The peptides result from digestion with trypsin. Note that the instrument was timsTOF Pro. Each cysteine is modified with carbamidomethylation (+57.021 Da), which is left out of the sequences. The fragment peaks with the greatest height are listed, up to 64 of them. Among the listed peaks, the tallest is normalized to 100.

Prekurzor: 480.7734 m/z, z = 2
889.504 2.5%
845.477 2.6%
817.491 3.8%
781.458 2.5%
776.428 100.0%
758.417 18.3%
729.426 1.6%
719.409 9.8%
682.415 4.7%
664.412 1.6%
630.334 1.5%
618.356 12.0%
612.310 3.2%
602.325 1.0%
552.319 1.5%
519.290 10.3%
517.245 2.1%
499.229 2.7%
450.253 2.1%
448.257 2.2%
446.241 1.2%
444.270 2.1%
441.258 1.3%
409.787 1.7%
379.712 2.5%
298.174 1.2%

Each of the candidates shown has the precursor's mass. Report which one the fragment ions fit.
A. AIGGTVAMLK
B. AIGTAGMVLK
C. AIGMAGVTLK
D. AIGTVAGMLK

The answer is D. Counting the matched b and y ions gives 3 for A, 4 for B, 3 for C and 6 for D.

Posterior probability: 0.99
Fragment matches:
m/z 776.428: y8
m/z 758.417: y8-H2O
m/z 618.356: y6
m/z 519.290: y5
m/z 719.409: y7
m/z 889.504: y9
m/z 379.712: y8-H2O^2
m/z 448.257: y4
m/z 552.319: b7-H2O